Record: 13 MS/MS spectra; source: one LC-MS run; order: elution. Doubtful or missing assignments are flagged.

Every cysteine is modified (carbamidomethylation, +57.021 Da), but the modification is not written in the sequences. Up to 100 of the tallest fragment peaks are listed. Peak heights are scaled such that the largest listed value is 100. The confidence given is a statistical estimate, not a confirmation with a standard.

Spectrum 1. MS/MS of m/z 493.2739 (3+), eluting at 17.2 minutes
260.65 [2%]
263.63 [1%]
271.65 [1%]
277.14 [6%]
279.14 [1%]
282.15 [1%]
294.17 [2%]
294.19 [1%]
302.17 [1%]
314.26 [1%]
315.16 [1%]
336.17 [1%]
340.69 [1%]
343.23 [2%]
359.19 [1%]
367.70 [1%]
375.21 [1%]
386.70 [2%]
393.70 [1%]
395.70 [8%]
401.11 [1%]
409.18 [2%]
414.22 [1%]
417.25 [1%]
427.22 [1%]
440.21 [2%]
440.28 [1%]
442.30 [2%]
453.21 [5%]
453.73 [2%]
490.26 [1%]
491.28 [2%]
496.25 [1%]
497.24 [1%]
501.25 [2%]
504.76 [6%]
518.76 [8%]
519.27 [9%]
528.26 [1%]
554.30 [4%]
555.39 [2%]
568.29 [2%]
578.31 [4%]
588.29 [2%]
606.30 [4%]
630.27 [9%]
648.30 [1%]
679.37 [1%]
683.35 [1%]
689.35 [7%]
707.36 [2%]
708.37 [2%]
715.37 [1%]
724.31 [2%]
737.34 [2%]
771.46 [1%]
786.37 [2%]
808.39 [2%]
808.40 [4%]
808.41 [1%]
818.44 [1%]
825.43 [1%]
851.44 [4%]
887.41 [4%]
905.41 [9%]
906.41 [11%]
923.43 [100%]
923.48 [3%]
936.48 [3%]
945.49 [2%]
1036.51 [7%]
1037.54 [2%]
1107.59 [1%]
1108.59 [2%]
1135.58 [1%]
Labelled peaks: y3 +PVK 343.23, y4 +V 442.30, y5 +I 555.39, y7 +TD 771.46, b2 +HR 294.17, b5 +PQS 606.30, b6 +T 707.36, b7 +T 808.40, b8 +D 923.43, b9 +I 1036.51, b9^2 518.76, b10 +V 1135.58, b10^2 568.29, b2-NH3 277.14, b5-H2O 588.29, b6-H2O 689.35, b7-H2O^2 395.70, b8-H2O 905.41, b8-NH3 906.41, b8-H2O^2 453.21, a5 578.31, a10 1107.59, int PQSTTD 630.27, b9^2 iso1 519.27
Proposed peptides:
- HRPQSTTDIVPVK 99%
Chemical formula: C64H108N20O20 | Error: -3.4 ppm | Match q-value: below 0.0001

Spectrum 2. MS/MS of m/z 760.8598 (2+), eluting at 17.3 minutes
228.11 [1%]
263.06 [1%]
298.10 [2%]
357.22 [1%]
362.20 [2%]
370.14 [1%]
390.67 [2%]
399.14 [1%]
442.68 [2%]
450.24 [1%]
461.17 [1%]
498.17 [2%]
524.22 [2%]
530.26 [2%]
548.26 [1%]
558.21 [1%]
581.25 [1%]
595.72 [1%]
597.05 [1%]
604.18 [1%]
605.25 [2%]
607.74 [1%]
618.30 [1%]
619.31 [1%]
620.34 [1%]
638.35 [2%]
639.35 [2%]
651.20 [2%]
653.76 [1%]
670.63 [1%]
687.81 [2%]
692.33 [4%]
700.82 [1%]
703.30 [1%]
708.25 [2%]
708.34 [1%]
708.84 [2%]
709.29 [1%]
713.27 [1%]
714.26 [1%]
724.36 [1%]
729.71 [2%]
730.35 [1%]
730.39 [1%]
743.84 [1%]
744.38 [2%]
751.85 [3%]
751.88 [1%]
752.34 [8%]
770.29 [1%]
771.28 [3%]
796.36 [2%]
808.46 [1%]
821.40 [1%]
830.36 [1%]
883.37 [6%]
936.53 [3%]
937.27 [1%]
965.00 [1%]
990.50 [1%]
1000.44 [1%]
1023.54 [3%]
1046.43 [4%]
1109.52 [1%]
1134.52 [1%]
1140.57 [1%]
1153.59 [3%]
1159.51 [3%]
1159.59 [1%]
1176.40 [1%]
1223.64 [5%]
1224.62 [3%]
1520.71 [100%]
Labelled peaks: y3 +QSK 362.20, y5 +YI 638.35, y7 +GL 808.46, y8 +Q 936.53, y9 +S 1023.54, y11 +AE 1223.64, y12^2 +C 692.33, b2 +HC 298.10, b4 +AE 498.17, b6 +SQ 713.27, b7 +G 770.29, b8 +L 883.37, b9 +Y 1046.43, b10 +I 1159.51, b12^2 +QS 687.81, y5-H2O 620.34, parent-H2O^2 751.85, parent-NH3^2 752.34, parent 1520.71
Proposed peptides:
- HCAESQGLYIQSK 99%
Chemical formula: C64H101N19O22S | Error: -2.5 ppm | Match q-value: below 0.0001

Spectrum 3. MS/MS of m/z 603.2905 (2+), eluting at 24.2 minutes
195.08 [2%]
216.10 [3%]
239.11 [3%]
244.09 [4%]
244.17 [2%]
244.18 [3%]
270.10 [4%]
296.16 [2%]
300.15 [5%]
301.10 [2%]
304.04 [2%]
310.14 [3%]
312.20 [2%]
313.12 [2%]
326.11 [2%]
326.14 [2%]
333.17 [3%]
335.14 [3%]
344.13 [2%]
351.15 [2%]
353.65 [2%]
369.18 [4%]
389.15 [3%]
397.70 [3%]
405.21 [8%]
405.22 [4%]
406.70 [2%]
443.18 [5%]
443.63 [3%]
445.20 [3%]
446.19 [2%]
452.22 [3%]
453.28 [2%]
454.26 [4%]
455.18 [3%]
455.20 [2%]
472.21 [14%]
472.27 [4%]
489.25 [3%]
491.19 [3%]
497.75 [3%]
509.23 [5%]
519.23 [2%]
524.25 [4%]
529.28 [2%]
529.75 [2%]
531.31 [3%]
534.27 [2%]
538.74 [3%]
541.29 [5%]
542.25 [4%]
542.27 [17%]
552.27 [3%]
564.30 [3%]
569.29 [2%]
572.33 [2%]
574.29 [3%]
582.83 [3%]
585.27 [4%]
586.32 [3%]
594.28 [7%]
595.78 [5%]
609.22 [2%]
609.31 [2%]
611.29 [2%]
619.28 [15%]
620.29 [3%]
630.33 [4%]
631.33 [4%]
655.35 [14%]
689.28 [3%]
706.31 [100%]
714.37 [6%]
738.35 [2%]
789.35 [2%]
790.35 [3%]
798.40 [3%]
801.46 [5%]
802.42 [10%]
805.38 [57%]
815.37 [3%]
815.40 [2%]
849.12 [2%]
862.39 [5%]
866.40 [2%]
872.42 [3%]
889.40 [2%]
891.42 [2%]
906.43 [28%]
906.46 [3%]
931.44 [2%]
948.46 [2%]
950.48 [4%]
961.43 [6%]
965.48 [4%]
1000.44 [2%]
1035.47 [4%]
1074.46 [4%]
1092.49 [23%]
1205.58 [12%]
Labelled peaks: y2 +CR 335.14, y3 +H 472.21, y4 +F 619.28, y5 +S 706.31, y5^2 353.65, y6 +V 805.38, y7 +T 906.43, y8 +E 1035.47, y9 +G 1092.49, b3 +LGE 300.15, y3-NH3 455.18, y5-NH3 689.28, y7-NH3 889.40, y7-NH3^2 445.20, y8-H2O^2 509.23, b6-H2O 569.29, parent-H2O^2 594.28, parent 1205.58
Proposed peptides:
- LGETVSFHCR 99%
Chemical formula: C51H80N16O16S | Error: +0.5 ppm | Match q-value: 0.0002

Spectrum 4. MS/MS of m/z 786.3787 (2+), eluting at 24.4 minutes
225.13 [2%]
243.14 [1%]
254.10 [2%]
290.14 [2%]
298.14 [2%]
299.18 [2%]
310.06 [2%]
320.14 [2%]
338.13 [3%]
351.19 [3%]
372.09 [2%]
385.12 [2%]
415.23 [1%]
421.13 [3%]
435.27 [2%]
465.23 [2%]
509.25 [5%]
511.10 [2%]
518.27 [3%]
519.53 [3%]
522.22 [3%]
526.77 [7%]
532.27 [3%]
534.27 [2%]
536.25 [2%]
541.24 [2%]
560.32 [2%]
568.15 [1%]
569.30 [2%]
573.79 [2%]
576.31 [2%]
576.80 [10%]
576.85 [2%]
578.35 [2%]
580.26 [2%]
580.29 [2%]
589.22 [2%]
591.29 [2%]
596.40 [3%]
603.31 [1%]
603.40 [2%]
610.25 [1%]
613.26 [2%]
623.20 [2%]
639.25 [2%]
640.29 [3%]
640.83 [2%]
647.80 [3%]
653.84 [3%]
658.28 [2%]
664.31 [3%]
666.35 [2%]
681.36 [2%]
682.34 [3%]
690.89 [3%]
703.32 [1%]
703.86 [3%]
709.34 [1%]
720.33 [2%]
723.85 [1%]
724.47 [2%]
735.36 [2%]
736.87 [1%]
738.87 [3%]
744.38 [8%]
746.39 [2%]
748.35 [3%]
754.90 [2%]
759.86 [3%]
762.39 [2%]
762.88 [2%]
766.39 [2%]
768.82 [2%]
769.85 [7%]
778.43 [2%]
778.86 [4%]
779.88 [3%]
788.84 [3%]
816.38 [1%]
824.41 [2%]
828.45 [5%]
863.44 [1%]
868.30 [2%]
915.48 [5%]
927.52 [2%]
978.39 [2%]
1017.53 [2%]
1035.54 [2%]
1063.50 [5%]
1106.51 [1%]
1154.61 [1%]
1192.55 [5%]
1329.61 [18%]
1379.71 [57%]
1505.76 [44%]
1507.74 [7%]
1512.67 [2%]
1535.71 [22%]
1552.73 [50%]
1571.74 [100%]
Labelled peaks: y2 +DR 290.14, y4 +LE 532.27, y6 +TD 748.35, y9 +AMI 1063.50, y10 +E 1192.55, y11 +H 1329.61, b2 +NK 243.14, b4 +HE 509.25, b5 +A 580.29, b7 +MI 824.41, b2-H2O 225.13, parent 1571.74
Proposed peptides:
- NKHEAMITDLEDR 90%
Chemical formula: C64H106N20O24S | Error: +1.2 ppm | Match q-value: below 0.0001

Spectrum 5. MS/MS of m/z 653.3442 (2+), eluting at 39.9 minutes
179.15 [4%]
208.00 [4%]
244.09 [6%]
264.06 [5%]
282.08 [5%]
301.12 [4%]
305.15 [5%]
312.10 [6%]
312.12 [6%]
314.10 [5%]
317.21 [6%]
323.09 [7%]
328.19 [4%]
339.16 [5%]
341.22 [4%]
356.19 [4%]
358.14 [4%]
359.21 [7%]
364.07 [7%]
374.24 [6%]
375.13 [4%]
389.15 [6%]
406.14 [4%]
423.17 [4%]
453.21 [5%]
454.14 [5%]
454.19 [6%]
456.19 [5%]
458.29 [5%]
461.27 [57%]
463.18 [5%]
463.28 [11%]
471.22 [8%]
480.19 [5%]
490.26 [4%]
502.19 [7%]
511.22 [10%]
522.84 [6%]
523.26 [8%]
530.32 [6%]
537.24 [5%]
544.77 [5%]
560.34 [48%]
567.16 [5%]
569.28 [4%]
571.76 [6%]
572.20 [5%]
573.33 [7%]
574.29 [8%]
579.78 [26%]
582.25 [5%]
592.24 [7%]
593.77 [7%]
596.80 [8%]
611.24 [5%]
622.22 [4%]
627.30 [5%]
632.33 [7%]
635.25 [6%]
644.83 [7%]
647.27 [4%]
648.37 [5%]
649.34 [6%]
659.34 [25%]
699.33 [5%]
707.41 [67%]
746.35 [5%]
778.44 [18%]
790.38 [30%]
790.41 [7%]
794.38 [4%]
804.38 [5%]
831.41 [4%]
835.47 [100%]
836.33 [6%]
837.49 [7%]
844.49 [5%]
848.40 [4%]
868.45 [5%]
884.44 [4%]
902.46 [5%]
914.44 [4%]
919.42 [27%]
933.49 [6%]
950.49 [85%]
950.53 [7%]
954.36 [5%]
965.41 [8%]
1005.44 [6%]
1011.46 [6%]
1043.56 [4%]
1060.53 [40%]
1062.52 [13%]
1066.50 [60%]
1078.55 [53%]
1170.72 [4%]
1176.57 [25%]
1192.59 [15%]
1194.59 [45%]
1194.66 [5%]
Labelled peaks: y4 374.24, y5 +S 461.27, y6 +V 560.34, y7 +F 707.41, y8 +A 778.44, y9 +G 835.47, y10 +D 950.49, y11 +Q 1078.55, y12 +N 1192.59, y12^2 596.80, b3 +LNQ 356.19, b4 +D 471.22, b7 +GAF 746.35, y11-H2O 1060.53, b3-NH3 339.16, b4-H2O 453.21, b4-NH3 454.19, b5-NH3 511.22, b6-NH3 582.25, b9-H2O 914.44, parent-NH3^2 644.83, int QD 244.09, int QDG 301.12, int NQD 358.14
Proposed peptides:
- LNQDGAFVSGGLK 99%
Chemical formula: C57H92N16O19 | Error: +1.1 ppm | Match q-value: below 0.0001 | From protein: Tumor necrosis factor (LOC109112702, A0A8C2C9E0)

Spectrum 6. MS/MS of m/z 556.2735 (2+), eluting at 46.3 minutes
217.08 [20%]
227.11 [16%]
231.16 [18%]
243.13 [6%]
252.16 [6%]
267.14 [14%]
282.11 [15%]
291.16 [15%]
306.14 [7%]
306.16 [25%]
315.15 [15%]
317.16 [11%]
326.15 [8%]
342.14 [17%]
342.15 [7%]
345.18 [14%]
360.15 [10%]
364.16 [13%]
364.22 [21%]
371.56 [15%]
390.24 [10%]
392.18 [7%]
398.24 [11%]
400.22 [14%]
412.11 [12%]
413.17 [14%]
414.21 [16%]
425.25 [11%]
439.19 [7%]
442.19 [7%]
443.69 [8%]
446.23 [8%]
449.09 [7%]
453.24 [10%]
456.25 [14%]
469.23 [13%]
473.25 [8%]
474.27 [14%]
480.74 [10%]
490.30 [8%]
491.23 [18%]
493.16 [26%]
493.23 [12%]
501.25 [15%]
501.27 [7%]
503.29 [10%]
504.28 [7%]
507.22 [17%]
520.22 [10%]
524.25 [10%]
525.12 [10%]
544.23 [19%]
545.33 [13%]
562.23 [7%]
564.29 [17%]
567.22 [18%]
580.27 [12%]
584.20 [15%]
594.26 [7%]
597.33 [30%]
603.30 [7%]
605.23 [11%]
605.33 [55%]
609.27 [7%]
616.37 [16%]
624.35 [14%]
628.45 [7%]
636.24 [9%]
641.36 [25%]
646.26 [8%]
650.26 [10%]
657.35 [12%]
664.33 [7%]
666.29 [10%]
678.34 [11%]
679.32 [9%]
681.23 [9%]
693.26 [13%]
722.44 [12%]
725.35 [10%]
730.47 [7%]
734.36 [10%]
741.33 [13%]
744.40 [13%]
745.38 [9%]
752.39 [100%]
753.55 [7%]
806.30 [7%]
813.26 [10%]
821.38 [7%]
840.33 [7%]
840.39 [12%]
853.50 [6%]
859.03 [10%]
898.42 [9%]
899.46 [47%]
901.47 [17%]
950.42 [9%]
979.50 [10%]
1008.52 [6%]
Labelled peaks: y4 390.24, y6 +SQ 605.33, y7 +F 752.39, y8 +F 899.46, b3 +DPF 360.15, b4 +F 507.22, b5 +S 594.26, b7 +QV 821.38, y5-NH3 501.27, y9-NH3 979.50, b3-H2O 342.15
Proposed peptides:
- DPFFSQVGSK 99%
Chemical formula: C51H74N12O16 | Error: -1.9 ppm | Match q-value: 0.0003 | From protein: Ig-like domain-containing protein (A0A8C1NAX9)

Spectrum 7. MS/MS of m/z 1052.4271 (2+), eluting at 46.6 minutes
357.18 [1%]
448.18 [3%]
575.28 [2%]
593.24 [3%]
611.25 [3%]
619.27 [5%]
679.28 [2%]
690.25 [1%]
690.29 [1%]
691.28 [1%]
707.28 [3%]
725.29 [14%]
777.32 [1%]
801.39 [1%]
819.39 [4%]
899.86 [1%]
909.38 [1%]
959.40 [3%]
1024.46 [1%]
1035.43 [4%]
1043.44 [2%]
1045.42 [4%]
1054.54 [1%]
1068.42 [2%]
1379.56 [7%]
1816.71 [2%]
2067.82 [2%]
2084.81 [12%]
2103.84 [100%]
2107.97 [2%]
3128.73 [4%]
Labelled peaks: y5 619.27, y7 +SI 819.39, y12 1379.56, y12^2 690.29, y15 +CYN 1816.71, b4 448.18, b5 +Y 611.25, b6 +N 725.29, b9 +PMD 1068.42, y7-H2O 801.39, y15-H2O^2 899.86, b5-H2O 593.24, b6-H2O 707.28, parent-H2O^2 1043.44, parent 2103.84
Proposed peptides:
- TSVCYNPMDGCSISDNQR 90%
Chemical formula: C82H130N26O33S3 | Error: -2.8 ppm | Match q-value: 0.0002

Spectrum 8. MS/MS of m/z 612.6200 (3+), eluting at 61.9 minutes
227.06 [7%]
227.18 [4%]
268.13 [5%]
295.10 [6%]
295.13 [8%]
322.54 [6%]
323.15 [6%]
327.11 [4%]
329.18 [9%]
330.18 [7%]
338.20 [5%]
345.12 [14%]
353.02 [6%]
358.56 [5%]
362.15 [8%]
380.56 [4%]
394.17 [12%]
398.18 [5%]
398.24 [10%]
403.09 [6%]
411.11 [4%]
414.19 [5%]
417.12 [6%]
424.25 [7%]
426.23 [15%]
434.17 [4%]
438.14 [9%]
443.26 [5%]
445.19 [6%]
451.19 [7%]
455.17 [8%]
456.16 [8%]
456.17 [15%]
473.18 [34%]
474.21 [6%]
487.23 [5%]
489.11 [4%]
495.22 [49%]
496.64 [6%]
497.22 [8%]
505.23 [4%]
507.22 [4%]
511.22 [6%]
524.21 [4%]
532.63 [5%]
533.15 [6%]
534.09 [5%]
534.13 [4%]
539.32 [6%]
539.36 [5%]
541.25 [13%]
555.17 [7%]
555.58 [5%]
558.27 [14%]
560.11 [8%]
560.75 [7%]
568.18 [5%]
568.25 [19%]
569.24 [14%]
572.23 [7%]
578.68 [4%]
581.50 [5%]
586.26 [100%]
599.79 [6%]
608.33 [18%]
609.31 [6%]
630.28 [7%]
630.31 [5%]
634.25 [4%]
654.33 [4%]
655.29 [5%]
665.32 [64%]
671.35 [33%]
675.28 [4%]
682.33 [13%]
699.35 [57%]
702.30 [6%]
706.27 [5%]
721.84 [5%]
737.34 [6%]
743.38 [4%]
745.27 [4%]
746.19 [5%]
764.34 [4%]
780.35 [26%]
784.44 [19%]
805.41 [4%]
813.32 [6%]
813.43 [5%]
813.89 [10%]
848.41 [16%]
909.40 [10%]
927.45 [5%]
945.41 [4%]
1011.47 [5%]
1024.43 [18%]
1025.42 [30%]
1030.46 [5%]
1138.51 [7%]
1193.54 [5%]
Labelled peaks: y3 +CSK 394.17, y4 +T 495.22, y6 +GL 665.32, y7 +D 780.35, y8 +E 909.40, y9 +D 1024.43, y12^2 +LLL 682.33, b3 +CPS 345.12, b4 +Q 473.18, b5 +L 586.26, b6 +L 699.35, b8 +LD 927.45, y10-NH3^2 560.75, b4-H2O 455.17, b4-NH3 456.16, b5-H2O 568.25, b5-NH3 569.24, a4 445.19, a5 558.27, a6 671.35, int LL 227.18, int DEDG 417.12, int PSQL 426.23
Proposed peptides:
- CPSQLLLDEDGLTCSK 99%
Chemical formula: C75H126N20O29S2 | Error: -3.2 ppm | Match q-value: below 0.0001

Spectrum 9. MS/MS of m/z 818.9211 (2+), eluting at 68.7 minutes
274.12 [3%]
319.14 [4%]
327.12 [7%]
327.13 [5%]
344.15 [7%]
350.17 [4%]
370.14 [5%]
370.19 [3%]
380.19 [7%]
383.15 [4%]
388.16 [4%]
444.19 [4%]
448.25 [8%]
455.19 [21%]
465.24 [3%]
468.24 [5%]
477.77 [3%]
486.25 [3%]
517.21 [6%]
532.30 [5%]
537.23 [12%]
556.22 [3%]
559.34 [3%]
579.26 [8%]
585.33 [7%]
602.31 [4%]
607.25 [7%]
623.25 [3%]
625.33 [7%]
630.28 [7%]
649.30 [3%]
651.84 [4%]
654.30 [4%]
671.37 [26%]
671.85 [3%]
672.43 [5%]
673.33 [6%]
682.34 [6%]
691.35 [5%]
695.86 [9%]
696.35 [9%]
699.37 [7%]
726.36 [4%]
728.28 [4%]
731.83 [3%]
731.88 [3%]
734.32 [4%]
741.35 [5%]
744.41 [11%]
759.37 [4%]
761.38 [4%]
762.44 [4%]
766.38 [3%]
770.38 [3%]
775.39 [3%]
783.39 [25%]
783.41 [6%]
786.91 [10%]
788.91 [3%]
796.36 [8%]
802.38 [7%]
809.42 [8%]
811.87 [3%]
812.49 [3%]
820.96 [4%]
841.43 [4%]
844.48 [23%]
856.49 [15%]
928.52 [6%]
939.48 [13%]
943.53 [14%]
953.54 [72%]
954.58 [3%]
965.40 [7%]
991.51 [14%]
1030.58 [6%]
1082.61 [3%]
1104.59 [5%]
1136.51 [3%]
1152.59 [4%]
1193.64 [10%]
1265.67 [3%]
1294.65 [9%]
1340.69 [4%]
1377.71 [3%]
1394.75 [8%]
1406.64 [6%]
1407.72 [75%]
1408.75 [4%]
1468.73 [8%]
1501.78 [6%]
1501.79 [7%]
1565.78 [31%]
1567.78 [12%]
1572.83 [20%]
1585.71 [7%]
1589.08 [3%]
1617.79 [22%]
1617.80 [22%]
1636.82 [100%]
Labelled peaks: y5 559.34, y6 +L 672.43, y8 +GD 844.48, y9 +V 943.53, y10 +S 1030.58, y11 +Y 1193.64, y12 +M[+15.9949] 1340.69, y13 +Q 1468.73, y14 +P 1565.78, y14^2 783.39, b4 444.19, b5 +Y 607.25, b9 965.40, y13-NH3^2 726.36, y14-CH4SO 1501.79, b4-CH4SO 380.19, b6-CH4SO 630.28, a5 579.26, parent 1636.82
Proposed peptides:
- APQM[+15.9949]YSVGDLGLEIK 99%
Chemical formula: C72H117N17O24S | Error: +6.0 ppm | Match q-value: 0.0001 | From protein: Alpha-2-macroglobulin-like (LOC109108327, A0A8C1N7A8)

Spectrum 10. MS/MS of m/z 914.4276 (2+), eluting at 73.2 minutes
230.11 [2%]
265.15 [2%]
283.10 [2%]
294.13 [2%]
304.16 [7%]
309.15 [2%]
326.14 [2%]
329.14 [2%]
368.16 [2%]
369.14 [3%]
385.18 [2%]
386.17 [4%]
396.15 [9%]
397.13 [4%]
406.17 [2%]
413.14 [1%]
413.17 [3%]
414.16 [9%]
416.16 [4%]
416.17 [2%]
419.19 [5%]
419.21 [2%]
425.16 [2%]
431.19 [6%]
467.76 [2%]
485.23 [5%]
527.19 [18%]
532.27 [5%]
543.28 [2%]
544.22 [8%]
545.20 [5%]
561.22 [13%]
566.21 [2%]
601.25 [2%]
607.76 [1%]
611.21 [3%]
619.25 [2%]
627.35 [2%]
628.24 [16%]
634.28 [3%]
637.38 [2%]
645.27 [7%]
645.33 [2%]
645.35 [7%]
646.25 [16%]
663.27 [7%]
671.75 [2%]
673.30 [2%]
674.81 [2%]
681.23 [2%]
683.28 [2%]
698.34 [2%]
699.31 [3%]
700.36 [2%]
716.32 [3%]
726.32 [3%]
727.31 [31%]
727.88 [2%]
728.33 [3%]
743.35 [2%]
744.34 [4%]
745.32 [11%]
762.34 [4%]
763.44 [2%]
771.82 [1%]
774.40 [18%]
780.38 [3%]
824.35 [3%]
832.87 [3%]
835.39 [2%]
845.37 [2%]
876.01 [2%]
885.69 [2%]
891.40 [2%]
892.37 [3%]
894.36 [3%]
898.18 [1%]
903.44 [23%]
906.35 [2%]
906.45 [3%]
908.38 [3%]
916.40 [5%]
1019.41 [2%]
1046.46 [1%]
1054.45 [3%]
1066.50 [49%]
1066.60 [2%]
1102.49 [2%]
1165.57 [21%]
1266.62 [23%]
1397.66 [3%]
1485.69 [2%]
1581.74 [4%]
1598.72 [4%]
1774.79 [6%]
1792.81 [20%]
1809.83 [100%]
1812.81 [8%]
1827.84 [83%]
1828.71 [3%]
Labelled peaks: y2 +ER 304.16, y3 +D 419.19, y4 +L 532.27, y5 +I 645.35, y6 +E 774.40, y7 +E 903.44, y8 +Y 1066.50, y9 +V 1165.57, y10 +T 1266.62, y11 +M 1397.66, y13 +NS 1598.72, b2 +QT 230.11, b4 +NS 431.19, b6 +MT 663.27, b7 +V 762.34, b9 +YE 1054.45, y5-H2O 627.35, b3-H2O 326.14, b4-NH3 414.16, b5-H2O 544.22, b5-NH3 545.20, b6-H2O 645.27, b6-NH3 646.25, b7-H2O 744.34, b7-NH3 745.32, b8-NH3 908.38, parent 1827.84
Proposed peptides:
- QTNSMTVYEEILDER 99%
Chemical formula: C76H122N20O30S | Error: +2.7 ppm | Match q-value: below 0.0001

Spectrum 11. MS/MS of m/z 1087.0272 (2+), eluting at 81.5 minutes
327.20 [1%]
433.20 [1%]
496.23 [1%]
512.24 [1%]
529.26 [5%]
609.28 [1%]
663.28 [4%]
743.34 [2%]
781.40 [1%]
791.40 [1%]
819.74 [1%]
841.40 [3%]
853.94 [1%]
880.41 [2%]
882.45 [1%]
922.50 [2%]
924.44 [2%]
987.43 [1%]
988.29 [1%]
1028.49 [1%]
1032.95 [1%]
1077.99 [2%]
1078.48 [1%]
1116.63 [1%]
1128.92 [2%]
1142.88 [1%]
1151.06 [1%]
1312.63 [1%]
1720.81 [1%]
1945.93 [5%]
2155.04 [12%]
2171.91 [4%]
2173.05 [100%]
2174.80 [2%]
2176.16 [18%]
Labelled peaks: y3 +EER 433.20, y5 +TE 663.28, y15^2 880.41, y17 +VS 1945.93, b3 +QVV 327.20, b5 +SD 529.26, b5-NH3 512.24, b6-NH3 609.28, b9-NH3 922.50, parent 2173.05
Proposed peptides:
- QVVSDPSILDDLDLTEEER 90%
Chemical formula: C91H149N23O38 | Error: -1.6 ppm | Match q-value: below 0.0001

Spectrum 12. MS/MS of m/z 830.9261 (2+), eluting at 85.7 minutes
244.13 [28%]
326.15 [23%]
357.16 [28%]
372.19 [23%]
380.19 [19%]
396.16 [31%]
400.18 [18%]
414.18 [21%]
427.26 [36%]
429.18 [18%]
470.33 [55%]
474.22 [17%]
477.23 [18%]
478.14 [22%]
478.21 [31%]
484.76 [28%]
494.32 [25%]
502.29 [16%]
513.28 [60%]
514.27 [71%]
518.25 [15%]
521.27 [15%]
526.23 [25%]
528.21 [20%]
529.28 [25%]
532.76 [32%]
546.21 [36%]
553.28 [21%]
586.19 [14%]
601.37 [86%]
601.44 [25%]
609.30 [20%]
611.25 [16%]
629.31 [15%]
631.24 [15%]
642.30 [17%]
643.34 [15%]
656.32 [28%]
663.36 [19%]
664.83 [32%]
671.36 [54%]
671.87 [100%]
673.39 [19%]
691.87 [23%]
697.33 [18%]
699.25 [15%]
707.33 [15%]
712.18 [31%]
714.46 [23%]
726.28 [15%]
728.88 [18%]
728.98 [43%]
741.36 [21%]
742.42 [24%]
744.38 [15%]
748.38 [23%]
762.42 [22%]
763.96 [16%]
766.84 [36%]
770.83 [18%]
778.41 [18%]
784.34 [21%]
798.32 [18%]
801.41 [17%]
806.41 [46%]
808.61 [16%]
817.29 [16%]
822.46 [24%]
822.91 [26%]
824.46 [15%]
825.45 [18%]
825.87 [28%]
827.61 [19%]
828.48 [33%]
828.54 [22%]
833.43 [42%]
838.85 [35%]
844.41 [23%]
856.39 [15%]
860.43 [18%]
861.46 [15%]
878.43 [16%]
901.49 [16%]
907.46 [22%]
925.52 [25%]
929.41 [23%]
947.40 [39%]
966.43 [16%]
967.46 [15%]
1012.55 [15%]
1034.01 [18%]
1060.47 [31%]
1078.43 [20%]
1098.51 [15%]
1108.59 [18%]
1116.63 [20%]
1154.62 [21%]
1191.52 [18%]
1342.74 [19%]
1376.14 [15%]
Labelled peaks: y4 470.33, y5 +M 601.37, y6 +L 714.46, y11^2 671.36, y12^2 +D 728.88, b5 546.21, b8 +CQI 947.40, b9 +L 1060.47, b10 +M 1191.52, y13-H2O^2 748.38, b5-H2O 528.21, b7-NH3 817.29
Proposed peptides:
- FGDPECQILMPLLK 90%
Chemical formula: C75H121N17O21S2 | Error: +0.7 ppm | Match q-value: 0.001

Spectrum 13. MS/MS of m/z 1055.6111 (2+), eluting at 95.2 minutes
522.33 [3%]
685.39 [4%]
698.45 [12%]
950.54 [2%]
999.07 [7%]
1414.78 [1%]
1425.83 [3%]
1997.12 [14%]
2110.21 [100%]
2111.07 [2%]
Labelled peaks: b6 685.39, b13 1425.83, parent 2110.21
Proposed peptides:
- VVRQMAPPPVPRPPLSVNR 60%

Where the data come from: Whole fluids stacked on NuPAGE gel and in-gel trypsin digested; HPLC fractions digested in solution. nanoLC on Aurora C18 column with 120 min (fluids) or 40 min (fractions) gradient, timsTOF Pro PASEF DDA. The protease here was trypsin. Run on timsTOF Pro.